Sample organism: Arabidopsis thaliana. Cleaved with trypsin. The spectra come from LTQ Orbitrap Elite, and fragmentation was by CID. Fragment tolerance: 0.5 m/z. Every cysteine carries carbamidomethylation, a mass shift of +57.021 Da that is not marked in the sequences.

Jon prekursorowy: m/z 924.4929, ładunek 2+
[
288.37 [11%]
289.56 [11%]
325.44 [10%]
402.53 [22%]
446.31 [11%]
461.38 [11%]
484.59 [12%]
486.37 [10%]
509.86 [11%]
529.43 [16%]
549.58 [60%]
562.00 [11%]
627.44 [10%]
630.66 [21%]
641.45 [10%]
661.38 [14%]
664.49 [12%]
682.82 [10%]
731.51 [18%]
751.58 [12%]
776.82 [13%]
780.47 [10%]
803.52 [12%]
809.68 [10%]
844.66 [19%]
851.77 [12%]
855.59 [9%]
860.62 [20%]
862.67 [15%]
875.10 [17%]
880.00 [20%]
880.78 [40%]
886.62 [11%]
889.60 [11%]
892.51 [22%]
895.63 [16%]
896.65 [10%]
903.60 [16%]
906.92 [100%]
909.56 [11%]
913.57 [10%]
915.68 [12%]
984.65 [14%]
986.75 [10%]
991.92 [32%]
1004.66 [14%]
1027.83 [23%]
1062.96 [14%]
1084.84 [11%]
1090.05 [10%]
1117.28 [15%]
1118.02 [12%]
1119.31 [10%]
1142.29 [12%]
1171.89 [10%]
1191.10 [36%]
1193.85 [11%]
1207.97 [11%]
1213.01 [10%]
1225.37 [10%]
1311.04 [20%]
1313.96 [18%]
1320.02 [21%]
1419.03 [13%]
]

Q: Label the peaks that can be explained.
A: 446.31: y4; 630.66: y6 +IA; 731.51: y7 +T; 844.66: y8 +L; 991.92: y9 +F; 1062.96: y10 +A; 1191.10: y11 +Q; 1320.02: y12 +E; 1419.03: y13 +V; 529.43: b5; 1004.66: b9; 641.45: b6-NH3; 986.75: b9-H2O; 1313.96: b12-H2O; 288.37: a3; 402.53: a4; 915.68: p-H2O++

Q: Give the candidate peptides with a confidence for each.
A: DSINVEQAFLTIAGEIK (very high, 99%)

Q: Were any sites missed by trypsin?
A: The peptide contains none.

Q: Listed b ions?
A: b5 and b9.

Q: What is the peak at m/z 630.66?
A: The ion y6 accounts for m/z 630.66: the last 6 residues (IAGEIK), charge 1+.